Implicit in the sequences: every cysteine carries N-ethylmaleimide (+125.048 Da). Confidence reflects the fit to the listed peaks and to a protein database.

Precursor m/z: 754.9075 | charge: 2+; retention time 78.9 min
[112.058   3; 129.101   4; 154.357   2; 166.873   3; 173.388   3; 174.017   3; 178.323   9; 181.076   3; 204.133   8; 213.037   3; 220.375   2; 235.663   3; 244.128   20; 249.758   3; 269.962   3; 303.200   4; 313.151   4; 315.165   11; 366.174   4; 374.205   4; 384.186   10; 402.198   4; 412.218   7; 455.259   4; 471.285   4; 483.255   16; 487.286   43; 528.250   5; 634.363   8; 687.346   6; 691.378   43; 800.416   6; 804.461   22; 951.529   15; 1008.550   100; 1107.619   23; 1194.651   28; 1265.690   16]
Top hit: SGVASVGFIGFPSVGK
P(correct): 0.99
Alternative assignments: nothing close
Chemical formula: C70H109N17O20 | Monoisotopic mass: 1507.8035 Da | Share of listed intensity explained: 82% | Bonds covered: 10 of 15 | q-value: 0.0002 | Residues the ladder does not order: S1-V3, G10-F11, P12-S13, G15-K16
Labelled peaks:
ion	m/z
y10	1008.550
y7	691.378
y5	487.286
y12	1194.651
y11	1107.619
y8	804.461
b3	244.128
b6-H2O	483.255
y13	1265.690
y9	951.529
b4	315.165
b5-H2O	384.186
y2	204.133
b8-H2O	687.346
b5	402.198
a5	374.205
y1-H2O	129.101
y3	303.200

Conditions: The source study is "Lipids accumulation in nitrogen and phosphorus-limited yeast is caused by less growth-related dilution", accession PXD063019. The study's record names Yarrowia lipolytica and Rhodotorula toruloides. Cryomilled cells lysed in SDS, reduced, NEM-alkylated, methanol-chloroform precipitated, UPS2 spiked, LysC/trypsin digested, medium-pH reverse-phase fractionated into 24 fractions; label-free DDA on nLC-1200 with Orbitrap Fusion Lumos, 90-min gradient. Proteolytic enzyme: trypsin. Fragmentation by HCD.